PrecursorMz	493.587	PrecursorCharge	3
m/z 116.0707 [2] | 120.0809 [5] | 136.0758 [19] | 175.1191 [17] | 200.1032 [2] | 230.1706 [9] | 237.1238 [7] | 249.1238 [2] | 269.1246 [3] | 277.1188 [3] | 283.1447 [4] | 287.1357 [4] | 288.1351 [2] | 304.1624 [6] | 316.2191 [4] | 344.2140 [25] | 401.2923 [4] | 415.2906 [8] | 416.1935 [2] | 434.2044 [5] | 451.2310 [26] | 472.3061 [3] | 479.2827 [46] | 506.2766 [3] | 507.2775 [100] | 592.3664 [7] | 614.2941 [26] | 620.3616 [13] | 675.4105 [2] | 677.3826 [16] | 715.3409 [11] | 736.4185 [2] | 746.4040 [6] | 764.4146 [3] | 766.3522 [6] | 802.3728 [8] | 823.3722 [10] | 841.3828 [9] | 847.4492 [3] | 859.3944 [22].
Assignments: y1 +R = 175.1191, y2 +E = 304.1624, y3 +F = 451.2310, y4 +Y = 614.2941, y5 +T = 715.3409, y6 +S = 802.3728, y7 +G = 859.3944, b2 +(tmt)-GG = 344.2140, b3 +Y = 507.2775, b4 +I = 620.3616, b5 +G = 677.3826, b6 +S = 764.4146, y2-NH3 = 287.1357, y3-NH3 = 434.2044, y7-H2O = 841.3828, b6-H2O = 746.4040, b7-H2O = 847.4492, a2 = 316.2191, a3 = 479.2827, a4 = 592.3664, a6 = 736.4185, internal FE-CO = 249.1238, internal FE = 277.1188, Imm-F = 120.0809, Imm-Y = 136.0758, whole tag = 230.1706
Likeliest peptide: (tmt)-GGYIGSTYFER [0.99]
Mods: a TMT 6/10/11-plex tag on the N-terminus; Monoisotopic mass: 1477.7404 Da; Intensity explained: 87%

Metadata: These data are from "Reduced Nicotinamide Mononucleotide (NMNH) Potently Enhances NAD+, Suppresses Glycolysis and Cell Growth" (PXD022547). The sample under study is from Homo sapiens. The sample: material: cultured cells. Enzyme used for proteolysis: trypsin. Mass spectrometer: Orbitrap Fusion Lumos. Fragmentation method: HCD.